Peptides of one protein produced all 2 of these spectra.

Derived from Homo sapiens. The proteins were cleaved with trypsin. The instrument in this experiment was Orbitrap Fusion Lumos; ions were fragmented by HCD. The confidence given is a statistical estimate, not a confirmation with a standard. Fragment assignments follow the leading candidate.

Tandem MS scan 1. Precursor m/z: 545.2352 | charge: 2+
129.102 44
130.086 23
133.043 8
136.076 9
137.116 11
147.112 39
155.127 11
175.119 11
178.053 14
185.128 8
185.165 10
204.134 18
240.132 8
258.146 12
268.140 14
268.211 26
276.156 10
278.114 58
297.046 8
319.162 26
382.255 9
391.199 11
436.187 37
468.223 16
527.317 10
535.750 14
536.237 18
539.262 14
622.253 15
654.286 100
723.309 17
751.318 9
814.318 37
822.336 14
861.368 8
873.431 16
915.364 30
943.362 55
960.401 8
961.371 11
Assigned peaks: 129.102: y1-18; 130.086: y1-17; 133.043: immonium C(cam); 147.112: y1; 258.146: y2-18; 268.140: b2; 276.156: y2; 436.187: y3; 468.223: b4; 536.237: precursor-18^2; 539.262: b5; 622.253: y5; 654.286: b6; 814.318: b7; 822.336: y7; 915.364: a8; 943.362: b8
Suggested sequence: [-17.0265]-QRAEADC[+57.0215]EK [99%]

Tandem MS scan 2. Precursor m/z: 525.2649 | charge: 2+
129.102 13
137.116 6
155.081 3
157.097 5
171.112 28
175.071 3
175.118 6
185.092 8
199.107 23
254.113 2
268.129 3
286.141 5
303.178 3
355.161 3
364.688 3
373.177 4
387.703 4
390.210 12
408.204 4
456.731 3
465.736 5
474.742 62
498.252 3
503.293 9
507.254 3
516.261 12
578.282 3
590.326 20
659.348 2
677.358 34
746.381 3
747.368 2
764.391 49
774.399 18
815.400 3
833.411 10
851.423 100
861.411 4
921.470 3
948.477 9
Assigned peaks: 157.097: int. PS-28; 171.112: a2; 175.071: int. SS; 175.118: y1; 185.092: int. PS; 199.107: b2; 268.129: b3-18; 286.141: b3; 303.178: y2; 355.161: b4-18; 390.210: y3; 465.736: y9-18^2; 474.742: y9^2; 503.293: y4; 516.261: precursor-18^2; 590.326: y5; 659.348: y6-18; 677.358: y6; 746.381: y7-18; 747.368: y7-17; 764.391: y7; 833.411: y8-18; 851.423: y8; 948.477: y9
Suggested sequence: TPSSSSLSQR [99%]

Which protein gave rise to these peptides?
Rac GTPase-activating protein 1 (RACGAP1, Q9H0H5).

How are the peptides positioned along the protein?
QRAEADCEK (87-95), TPSSSSLSQR (588-597).

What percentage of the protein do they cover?
3%, that is 19 of 632 residues.